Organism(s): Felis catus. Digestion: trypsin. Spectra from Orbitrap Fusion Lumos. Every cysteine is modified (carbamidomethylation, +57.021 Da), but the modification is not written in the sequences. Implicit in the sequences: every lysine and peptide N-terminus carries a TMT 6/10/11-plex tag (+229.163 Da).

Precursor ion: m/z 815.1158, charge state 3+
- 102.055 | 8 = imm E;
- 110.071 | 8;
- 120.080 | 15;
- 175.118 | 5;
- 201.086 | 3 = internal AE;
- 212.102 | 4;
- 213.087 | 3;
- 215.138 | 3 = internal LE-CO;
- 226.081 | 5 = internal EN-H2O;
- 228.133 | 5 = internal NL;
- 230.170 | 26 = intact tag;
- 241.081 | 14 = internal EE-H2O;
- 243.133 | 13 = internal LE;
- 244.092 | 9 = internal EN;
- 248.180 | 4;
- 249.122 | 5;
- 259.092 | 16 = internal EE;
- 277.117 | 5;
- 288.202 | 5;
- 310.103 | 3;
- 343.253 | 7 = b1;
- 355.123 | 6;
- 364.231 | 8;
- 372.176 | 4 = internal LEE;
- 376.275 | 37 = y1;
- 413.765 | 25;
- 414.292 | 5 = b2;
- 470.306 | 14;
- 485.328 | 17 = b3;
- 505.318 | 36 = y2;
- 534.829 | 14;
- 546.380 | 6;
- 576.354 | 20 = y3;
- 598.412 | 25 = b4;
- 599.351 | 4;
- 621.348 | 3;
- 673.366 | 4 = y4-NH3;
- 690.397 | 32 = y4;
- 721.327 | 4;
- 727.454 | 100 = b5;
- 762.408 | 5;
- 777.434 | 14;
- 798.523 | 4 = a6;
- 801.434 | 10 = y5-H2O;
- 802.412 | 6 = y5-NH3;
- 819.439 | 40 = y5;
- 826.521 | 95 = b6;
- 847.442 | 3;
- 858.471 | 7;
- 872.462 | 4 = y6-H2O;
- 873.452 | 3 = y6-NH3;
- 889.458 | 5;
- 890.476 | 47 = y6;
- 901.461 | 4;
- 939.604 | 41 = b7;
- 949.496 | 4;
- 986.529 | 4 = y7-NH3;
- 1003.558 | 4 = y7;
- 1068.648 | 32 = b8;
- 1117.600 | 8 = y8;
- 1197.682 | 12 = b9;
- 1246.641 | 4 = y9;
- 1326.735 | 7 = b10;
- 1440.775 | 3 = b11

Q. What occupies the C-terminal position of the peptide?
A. That is lysine (K).

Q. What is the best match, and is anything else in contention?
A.
1. IAALEVLEEENLAENAEK	very strong, 99%

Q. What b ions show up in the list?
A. b1, b2, b3, b4, b5, b6, b7, b8, b9, b10 and b11.

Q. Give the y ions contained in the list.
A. y1, y2, y3, y4, y5, y6, y7, y8 and y9.

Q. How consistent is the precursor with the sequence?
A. The theoretical m/z is 815.1159, which gives an error of -0.1 ppm.

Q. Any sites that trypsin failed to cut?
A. It has none.